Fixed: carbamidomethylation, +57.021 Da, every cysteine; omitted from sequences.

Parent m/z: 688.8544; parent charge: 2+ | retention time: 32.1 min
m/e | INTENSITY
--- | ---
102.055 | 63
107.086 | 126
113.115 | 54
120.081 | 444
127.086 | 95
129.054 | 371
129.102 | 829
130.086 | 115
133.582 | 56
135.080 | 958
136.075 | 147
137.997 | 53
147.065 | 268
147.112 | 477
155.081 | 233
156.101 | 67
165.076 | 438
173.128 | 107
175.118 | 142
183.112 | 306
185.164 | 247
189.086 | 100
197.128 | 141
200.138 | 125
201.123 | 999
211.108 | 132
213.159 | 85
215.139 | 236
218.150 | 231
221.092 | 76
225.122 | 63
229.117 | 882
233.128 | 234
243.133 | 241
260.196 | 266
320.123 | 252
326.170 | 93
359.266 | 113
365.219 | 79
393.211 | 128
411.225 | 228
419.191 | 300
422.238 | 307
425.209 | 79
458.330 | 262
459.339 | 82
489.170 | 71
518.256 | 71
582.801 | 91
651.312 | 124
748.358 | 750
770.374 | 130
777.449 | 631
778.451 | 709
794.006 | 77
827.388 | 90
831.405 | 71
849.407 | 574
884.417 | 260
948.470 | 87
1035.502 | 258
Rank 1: EVLSVTPNDGFAK [firm]
Modified residues: none
Intensity explained: 47%
Source protein: Aspartyl/asparaginyl beta-hydroxylase (ASPH, Q12797)
Protein positions: 479-491
Species: Homo sapiens
Precursor neutral mass: 1375.694 Da
Residues the ladder does not order: E1-V2, N8-D9
Assigned peaks: {"a1": 102.055, "imm(F)": 120.081, "y1-H2O": 129.102, "y1-NH3": 130.086, "y1": 147.112, "y2-H2O": 200.138, "a2": 201.123, "b2-H2O": 211.108, "y2": 218.150, "b2": 229.117, "int. DGF": 320.123, "y3": 365.219, "b4-H2O": 411.225, "y4": 422.238, "y8^2": 425.209, "y10^2": 518.256, "y6": 651.312, "y7": 748.358, "y8-H2O": 831.405, "y8": 849.407, "y9": 948.470, "y10": 1035.502}

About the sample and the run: Source species: Homo sapiens. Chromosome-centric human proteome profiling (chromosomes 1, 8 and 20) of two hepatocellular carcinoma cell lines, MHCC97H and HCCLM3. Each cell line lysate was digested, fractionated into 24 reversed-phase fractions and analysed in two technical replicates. Recorded for this sample: run type: fraction series; strain: MHCC97H; material: cells; health: hepatocellular carcinoma; method: Q Exactive, data-dependent LC-MS/MS. For these spectra the fragmentation method was HCD.